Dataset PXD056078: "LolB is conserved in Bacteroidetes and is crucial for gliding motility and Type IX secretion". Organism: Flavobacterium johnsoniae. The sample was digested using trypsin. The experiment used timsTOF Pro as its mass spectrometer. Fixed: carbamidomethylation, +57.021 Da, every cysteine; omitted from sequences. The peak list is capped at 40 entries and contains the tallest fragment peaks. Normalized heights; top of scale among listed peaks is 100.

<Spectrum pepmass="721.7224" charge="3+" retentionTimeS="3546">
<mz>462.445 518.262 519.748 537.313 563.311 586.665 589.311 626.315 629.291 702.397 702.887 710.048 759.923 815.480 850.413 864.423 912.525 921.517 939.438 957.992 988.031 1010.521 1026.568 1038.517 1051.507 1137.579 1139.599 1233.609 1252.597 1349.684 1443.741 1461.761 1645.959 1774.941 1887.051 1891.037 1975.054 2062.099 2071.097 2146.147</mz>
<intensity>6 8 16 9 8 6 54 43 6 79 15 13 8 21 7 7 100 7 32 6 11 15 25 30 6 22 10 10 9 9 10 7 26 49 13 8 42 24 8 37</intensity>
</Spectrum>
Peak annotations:
y4	589.311
y5	702.397
y6	815.480
y7	912.525
y8	1026.568
y15	1774.941
y17	1975.054
y17^2+	988.031
y18	2062.099
b9	939.438
b10	1038.517
b11	1137.579
b14	1461.761
b8-H2O	864.423
b12-H2O	1233.609
b14-H2O	1443.741
a10	1010.521
Match: TSSLEQLTGVVNPLIWEVR plus a sodium ion in place of a proton (+21.982 Da), site not determined, probability 0.90
From protein: Starch-binding associating with outer membrane (SAMN05444388_102377, A0A1M5J402)
Position in protein: 462-480
Protein's organism: Flavobacterium johnsoniae
Observed mass: 2162.145 Da